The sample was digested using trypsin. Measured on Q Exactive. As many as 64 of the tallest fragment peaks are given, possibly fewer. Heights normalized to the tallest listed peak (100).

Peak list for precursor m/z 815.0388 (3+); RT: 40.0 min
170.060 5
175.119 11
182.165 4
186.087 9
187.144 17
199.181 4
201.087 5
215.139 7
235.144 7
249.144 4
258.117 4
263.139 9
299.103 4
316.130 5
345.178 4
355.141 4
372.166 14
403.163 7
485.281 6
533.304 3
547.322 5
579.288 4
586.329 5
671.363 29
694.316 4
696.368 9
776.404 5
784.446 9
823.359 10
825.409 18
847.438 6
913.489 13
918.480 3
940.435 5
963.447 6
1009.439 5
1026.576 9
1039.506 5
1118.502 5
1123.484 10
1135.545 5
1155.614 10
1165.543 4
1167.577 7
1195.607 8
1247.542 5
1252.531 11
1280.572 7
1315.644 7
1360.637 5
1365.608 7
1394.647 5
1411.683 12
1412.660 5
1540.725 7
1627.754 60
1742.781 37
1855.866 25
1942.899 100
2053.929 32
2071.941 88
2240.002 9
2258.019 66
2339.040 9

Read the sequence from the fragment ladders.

With m/z 815.0388 and charge 3+, the precursor has a neutral mass of 2442.095 Da.

Series: y; read from: C-terminus; start: water plus a proton (19.018):
y1 175.119: +156.101 = R
y? 533.304: +358.185 = an unread stretch
y? 696.368: +163.064 = Y
y? 825.409: +129.041 = E
y? 940.435: +115.026 = D
y? 1039.506: +99.071 = V
y? 1195.607: +156.101 = R
y? 1411.683: +216.076 = a gap consistent with D + T, or E + S
y? 1540.725: +129.042 = E
y? 1627.754: +87.029 = S
y? 1742.781: +115.027 = D
y? 1855.866: +113.085 = L/I
y? 1942.899: +87.033 = S
y? 2071.941: +129.042 = E
y? 2258.019: +186.078 = W
Gap from the last y ion to MH+: 185.08 = a gap consistent with A + N, or G + Q

The b series goes from the N-terminus, and its starting value is a proton (1.007):
b2 186.087: +185.080 = a gap consistent with A + N, or G + Q
b3 372.166: +186.079 = W

So far the sequence reads {185.080}WESLDSE{216.076}RVDEY{358.185}R, with masses in place of the unread parts. I and L are not distinguished.

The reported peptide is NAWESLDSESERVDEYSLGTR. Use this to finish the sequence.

185.080 = NA (calculated 185.080)
216.076 = SE (calculated 216.075)
358.185 = SLGT (calculated 358.185)
Calculated mass 2442.094 Da; observed 2442.095 Da.

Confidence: 0.99
Fragment annotation: 1942.899 = y(17), 2071.941 = y(18), 2258.019 = y(19), 1627.754 = y(14), 1742.781 = y(15), 2053.929 = y(18)-H2O, 1855.866 = y(16), 825.409 = y(7), 372.166 = b(3), 1411.683 = y(12), 175.119 = y(1), 2240.002 = y(19)-H2O, 186.087 = b(2), 696.368 = y(6), 1195.607 = y(10), 1540.725 = y(13), 403.163 = int(WES), 963.447 = y(17)-NH3²⁺, 1394.647 = y(12)-NH3, 316.130 = int(WE), 1039.506 = y(9), 940.435 = y(8), 355.141 = b(3)-NH3, 533.304 = y(5)
Another precursor seems to contribute: VYIENWEDFQER [z=2] - 263.139 = b(2), 579.288 = y(4), 694.316 = y(5), 823.359 = y(6), 1009.439 = y(7), 1123.484 = y(8), 1252.531 = y(9), 1365.608 = y(10)